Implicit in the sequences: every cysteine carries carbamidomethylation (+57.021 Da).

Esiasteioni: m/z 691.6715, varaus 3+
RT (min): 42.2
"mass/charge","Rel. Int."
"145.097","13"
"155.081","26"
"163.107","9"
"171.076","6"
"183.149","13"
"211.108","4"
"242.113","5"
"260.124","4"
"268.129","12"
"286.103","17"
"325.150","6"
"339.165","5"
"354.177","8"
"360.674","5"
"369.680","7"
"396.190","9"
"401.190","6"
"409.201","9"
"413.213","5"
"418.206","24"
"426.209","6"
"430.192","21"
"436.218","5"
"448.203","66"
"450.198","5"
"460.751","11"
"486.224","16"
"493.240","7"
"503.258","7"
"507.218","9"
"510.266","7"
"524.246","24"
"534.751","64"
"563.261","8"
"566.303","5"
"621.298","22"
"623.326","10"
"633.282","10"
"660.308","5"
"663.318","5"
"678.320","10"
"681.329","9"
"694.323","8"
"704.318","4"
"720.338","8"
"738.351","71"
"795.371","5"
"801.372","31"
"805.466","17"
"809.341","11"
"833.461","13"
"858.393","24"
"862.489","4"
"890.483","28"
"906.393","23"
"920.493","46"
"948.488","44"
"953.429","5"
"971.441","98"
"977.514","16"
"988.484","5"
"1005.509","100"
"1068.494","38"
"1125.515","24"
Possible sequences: unknown
Neutral mass: 2071.993 Da

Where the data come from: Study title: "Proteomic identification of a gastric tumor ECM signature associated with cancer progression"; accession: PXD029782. The sample was obtained from Homo sapiens. The study characterizes the extracellular matrix proteome of human gastric mucosa to find ECM remodeling linked to gastric cancer. Tissue from nine gastric adenocarcinoma patients (tumor, normal mucosa about 1 cm away and normal mucosa about 5 cm away) was decellularized and analysed by label-free quantitative proteomics. The sample: material: normal distant gastric mucosa ECM (decellularized); clinical group: gastric adenocarcinoma patient. The protein sample was treated with trypsin for digestion. Tandem mass spectra were obtained on Q Exactive by means of HCD fragmentation.